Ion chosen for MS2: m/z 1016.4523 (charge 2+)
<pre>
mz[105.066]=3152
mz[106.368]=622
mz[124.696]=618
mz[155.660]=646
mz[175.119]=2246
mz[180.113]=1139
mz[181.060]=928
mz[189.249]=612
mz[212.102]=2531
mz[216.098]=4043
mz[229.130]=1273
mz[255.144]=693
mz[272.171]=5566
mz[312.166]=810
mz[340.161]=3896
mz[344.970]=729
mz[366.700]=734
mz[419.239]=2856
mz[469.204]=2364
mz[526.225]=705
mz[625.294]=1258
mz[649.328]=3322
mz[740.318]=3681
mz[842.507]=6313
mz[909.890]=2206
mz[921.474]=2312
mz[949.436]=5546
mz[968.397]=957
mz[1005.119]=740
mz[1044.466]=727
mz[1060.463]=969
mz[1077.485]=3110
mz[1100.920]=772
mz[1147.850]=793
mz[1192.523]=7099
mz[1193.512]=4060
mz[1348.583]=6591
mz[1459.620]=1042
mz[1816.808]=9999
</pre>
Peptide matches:
1. SQPGGQEGVDQGQDTEFPR [fairly high]
Modifications: none
Precursor error: -1.4 ppm
Share of listed intensity explained: 56%
Backbone bonds with an ion: 8 of 18
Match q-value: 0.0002
Source protein: Zinc finger and BTB domain-containing protein 10 (ZBTB10, Q96DT7)
Stretches of unproven order: S1-Q2, P3-V9, G12-D14, T15-E16
Peak labels: 175.119 y1, 272.171 y2, 419.239 y3, 649.328 y5, 949.436 y8, 1077.485 y9, 1192.523 y10, 1816.808 y17, 216.098 b2, 255.144 y2-NH3, 1060.463 y9-NH3, 212.102 PGG internal, 340.161 QPGG internal, 469.204 PGGQE internal, 526.225 PGGQEG internal

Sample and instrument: The biological source of the sample is Homo sapiens. Recorded for this sample: strain: MCF7; material: whole cell lysate; extract: affinity pull-down on immobilised UNC0965 (biotinylated UNC0638). Protein digestion was performed with trypsin. Analysis was carried out on Q Exactive. Multiply charged fragments may be listed at their singly charged m/z, since the data were charge-deconvoluted.